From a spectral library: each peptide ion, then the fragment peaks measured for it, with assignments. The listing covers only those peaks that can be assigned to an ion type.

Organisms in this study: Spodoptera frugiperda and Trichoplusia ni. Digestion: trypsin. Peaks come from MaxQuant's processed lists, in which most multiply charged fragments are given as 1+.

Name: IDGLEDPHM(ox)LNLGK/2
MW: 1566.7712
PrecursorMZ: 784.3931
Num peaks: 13
129.102 12 y_1-H2O
171.113 12 int. GL
201.125 10 a_2
204.135 21 y_2
229.120 19 b_2
286.140 85 b_3
317.219 12 y_3
415.181 14 int. DGLE
431.255 18 y_4
463.253 21 y_8++
691.382 13 y_6
861.496 78 y_8-CH4SO
925.497 100 y_8
Confidence in the match: 0.99

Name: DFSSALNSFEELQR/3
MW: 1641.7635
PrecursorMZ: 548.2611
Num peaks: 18
120.081 58 immonium F
159.076 3 int. SA
175.119 17 y_1
228.098 14 int. SSA-H2O
228.135 6 int. LN
235.108 95 a_2
246.109 7 int. SSA
263.103 22 b_2
286.152 6 y_2-NH3
303.178 9 y_2
416.262 22 y_3
490.192 8 b_5-H2O
545.303 49 y_4
674.349 100 y_5
821.418 39 y_6
908.449 35 y_7
1005.473 8 y_8-NH3
1022.484 51 y_8
Confidence in the match: 0.99